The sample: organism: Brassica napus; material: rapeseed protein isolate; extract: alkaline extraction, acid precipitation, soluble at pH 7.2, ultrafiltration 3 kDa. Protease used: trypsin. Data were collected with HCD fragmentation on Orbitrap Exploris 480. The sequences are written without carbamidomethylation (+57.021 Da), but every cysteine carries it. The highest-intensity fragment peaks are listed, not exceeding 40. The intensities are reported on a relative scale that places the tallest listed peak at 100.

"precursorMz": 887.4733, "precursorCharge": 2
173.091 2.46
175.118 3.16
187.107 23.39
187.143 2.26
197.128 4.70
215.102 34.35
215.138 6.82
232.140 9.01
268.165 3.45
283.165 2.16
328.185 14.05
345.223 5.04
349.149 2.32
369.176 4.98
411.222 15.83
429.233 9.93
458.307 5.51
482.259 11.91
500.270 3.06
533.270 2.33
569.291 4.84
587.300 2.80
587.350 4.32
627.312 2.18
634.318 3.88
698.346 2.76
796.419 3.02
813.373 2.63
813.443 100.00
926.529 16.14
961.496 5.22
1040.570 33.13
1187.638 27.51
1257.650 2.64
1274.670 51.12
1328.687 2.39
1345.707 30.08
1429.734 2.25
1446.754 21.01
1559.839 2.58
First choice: DVLTASFNIPEELLGR
How sure: 0.99
Alternative assignments: n/a
Mods: none
Share of listed intensity explained: 95%
Backbone bonds with an ion: 13 of 15
Annotation: 173.091 (TA internal), 175.118 (y1), 187.107 (a2), 187.143 (LT-CO internal), 197.128 (LT-H2O internal), 215.102 (b2), 215.138 (LT internal), 232.140 (y2), 328.185 (b3), 345.223 (y3), 349.149 (SFN internal), 411.222 (b4-H2O), 429.233 (b4), 458.307 (y4), 482.259 (b5-H2O), 500.270 (b5), 569.291 (b6-H2O), 587.300 (b6), 587.350 (y5), 796.419 (y7-NH3), 813.443 (y7), 926.529 (y8), 961.496 (b9), 1040.570 (y9), 1187.638 (y10), 1257.650 (y11-NH3), 1274.670 (y11), 1328.687 (y12-NH3), 1345.707 (y12), 1446.754 (y13), 1559.839 (y14)